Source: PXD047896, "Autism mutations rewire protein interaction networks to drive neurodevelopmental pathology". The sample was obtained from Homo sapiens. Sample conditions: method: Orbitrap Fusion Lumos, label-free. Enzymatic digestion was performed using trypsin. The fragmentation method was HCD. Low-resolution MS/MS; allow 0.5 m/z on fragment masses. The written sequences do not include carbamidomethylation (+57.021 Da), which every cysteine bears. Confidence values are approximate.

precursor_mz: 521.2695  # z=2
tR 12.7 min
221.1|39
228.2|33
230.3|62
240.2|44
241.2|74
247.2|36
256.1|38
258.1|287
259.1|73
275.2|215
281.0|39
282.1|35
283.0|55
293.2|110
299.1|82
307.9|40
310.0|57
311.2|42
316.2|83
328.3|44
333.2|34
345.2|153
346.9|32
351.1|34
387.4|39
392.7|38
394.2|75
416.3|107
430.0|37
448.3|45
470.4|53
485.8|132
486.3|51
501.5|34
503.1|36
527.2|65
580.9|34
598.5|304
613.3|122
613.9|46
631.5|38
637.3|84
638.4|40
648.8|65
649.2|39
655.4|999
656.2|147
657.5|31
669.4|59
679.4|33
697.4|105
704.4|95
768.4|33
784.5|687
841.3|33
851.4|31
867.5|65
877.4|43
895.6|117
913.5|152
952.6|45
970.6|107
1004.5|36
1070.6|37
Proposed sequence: AGEEGPRPTK
Posterior probability: 99%
Other contenders: none found
Formula: C43H72N14O16 | Intensity explained: 58% | Bond coverage: 6 of 9 | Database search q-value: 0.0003 | Protein: Probable fibrosin-1 (FBRS, Q9HAH7) | Location: 289-298 | Order not shown by the fragments: P6-R7, P8-K10
Marked peaks:
240.2 → b3-18
258.1 → b3
345.2 → y3
392.7 → y7(2+)
485.8 → y9(2+)
598.5 → y5
637.3 → y6-18
655.4 → y6
656.2 → y6 M+1
679.4 → b7-18
697.4 → b7
784.5 → y7
867.5 → a9
877.4 → b9-18
895.6 → b9 or y8-18
913.5 → y8
952.6 → y9-18
970.6 → y9